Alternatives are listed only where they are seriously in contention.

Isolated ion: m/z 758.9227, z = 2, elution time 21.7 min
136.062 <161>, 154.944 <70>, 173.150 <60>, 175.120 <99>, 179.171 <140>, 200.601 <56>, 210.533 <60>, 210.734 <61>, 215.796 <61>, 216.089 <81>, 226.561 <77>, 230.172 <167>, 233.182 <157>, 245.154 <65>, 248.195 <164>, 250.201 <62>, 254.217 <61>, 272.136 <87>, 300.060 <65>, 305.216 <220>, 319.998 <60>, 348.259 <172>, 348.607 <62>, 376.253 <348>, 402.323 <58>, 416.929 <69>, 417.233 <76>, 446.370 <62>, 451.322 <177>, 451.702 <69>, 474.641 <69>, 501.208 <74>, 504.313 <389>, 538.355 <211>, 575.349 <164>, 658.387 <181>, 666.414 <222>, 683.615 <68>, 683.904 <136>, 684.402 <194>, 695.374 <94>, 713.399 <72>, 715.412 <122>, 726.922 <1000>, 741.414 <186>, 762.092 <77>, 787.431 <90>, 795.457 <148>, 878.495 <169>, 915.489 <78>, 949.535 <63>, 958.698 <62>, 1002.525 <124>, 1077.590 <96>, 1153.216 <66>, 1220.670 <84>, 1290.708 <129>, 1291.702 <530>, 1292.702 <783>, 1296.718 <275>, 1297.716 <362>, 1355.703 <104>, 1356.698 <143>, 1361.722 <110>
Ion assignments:
whole tag: 305.22
a1: 348.26
b1: 376.25
y1: 451.32
b2: 504.31
y2: 538.36
b3: 575.35
b4-CH4SO: 658.39
y3: 666.41
prec-CH4SO²⁺: 726.92
b5-CH4SO: 787.43
y4: 795.46
y5-CH4SO: 878.50
b6-CH4SO: 915.49
y6-CH4SO: 949.54
b7-CH4SO: 1002.53
y7-CH4SO: 1077.59
Putative peptide: (tmtpro)-AQAM(ox)EQSK(tmtpro)
Probability correct: 0.99
Modified residues: a TMTpro tag on the N-terminus, oxidation on M4 and a TMTpro tag on K8
Calculated mass: 1515.8212 Da
From protein: 3',5'-cyclic-AMP phosphodiesterase 4A (Pde4a, O89084)
Protein positions: 728-735
Species: Mus musculus
Neutral mass: 1515.831 Da

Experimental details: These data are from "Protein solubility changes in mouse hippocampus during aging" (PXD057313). Origin (species): Mus musculus. Sample details: run type: fraction series; material: hippocampus; fraction: 40. Digestion of the proteins employed trypsin. Mass spectrometer: Orbitrap Exploris 480. Fragmentation method: HCD.